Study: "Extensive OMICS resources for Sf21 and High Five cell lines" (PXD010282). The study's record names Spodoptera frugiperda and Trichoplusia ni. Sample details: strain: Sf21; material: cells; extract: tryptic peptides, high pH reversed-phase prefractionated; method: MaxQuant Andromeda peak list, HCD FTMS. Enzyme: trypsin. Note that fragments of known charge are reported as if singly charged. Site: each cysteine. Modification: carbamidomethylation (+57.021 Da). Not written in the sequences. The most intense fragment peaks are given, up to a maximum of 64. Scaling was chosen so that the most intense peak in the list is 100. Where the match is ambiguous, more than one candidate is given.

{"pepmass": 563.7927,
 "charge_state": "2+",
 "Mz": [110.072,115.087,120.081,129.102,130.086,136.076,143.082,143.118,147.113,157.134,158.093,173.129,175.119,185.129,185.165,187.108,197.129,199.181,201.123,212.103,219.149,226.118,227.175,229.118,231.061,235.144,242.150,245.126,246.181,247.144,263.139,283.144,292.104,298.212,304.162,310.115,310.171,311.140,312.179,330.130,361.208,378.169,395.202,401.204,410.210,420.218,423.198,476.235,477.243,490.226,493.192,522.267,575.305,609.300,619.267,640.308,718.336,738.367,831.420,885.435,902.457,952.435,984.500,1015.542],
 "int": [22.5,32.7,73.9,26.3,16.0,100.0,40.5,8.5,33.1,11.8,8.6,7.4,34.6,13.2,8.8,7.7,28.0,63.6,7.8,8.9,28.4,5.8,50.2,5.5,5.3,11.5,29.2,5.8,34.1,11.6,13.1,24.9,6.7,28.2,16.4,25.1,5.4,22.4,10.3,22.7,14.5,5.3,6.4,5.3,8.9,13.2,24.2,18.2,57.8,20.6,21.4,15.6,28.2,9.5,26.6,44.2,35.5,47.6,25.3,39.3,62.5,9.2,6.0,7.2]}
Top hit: AAVFYVDDVK (prob. 0.99)
PTMs: none
Molecular formula: C53H79N11O16
Error: +0.2 ppm
Matched intensity: 41%
Backbone bonds with an ion: 8 of 9
Source protein: Nuclear RNA export factor 1 (LOC118267405, A0A2H1V3Z6)
Protein's organism: Spodoptera frugiperda
Precursor neutral mass: 1125.571 Da
Residues the ladder does not order: none
Peak assignments:
136.08	Imm-Y
120.08	Imm-F
738.37	y(6)
143.08	b(2)
885.44	y(7)
246.18	y(2)
147.11	y(1)
115.09	a(2)
242.15	b(3)
575.31	y(5)
129.10	y(1)-H2O
330.13	VDD internal
493.19	YVDD internal
476.24	y(4)
130.09	y(1)-NH3
361.21	y(3)
410.21	VFY internal
984.50	y(8)
378.17	YVD internal